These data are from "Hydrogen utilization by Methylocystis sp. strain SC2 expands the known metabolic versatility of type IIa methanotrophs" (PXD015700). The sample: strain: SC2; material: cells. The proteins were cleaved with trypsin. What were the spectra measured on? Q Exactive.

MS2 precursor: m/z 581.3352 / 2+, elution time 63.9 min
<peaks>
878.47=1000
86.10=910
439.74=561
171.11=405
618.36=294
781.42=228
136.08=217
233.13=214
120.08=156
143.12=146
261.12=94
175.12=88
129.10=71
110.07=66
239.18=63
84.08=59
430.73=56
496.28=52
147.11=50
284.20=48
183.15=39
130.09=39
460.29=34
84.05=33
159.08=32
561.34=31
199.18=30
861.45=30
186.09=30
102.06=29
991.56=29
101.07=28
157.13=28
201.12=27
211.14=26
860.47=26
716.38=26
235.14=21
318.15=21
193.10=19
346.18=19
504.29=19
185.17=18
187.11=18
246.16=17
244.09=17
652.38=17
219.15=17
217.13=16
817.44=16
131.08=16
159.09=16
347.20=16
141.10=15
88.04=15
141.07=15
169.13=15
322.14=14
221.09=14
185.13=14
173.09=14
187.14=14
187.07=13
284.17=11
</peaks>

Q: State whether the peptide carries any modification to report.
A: No.

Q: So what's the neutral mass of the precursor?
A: 1160.656 Da [(m/z − 1.00728) × 2].

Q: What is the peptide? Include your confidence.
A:
- VAIPYGTLTAR - firm

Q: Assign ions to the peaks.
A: {"878.47": "y8", "86.10": "immonium L/I", "439.74": "y8^2+", "171.11": "b2", "618.36": "y6", "781.42": "y7", "136.08": "immonium Y", "233.13": "internal-PY-28", "143.12": "a2", "261.12": "internal-PY", "175.12": "y1", "430.73": "y8-18^2+", "496.28": "y9^2+", "284.20": "b3", "183.15": "internal-IP-28", "460.29": "y4", "159.08": "internal-GT", "561.34": "y5", "861.45": "y8-17", "991.56": "y9", "157.13": "internal-AI-28", "211.14": "internal-IP", "860.47": "y8-18", "318.15": "internal-PYG", "193.10": "internal-YG-28", "246.16": "y2", "131.08": "internal-GT-28", "347.20": "y3", "141.07": "internal-GT-18", "322.14": "internal-YGT", "221.09": "internal-YG", "185.13": "internal-AI", "173.09": "internal-TA"}